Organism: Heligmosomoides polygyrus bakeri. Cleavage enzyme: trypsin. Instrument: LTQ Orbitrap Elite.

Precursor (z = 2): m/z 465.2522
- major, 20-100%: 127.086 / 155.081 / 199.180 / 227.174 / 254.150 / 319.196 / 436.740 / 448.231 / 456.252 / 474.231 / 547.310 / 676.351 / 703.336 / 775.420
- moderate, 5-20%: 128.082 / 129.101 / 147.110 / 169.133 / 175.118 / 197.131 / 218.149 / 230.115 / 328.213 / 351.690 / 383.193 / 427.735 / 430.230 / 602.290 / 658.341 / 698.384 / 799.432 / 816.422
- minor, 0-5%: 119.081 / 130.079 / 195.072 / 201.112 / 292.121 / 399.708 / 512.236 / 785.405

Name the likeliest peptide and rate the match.
GPVEVETAK
ID confidence: 0.99
Competing matches: none found

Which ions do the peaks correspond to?
127.09 is a2 | 129.10 is y1-H2O | 147.11 is y1 | 155.08 is b2 | 218.15 is y2 | 254.15 is b3 | 319.20 is y3 | 383.19 is b4 | 427.74 is y8-H2O²⁺ | 430.23 is y4-H2O | 436.74 is y8²⁺ | 547.31 is y5 | 658.34 is y6-H2O | 676.35 is y6 | 775.42 is y7

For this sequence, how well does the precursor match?
Error +3.5 ppm vs. calculated m/z 465.2506.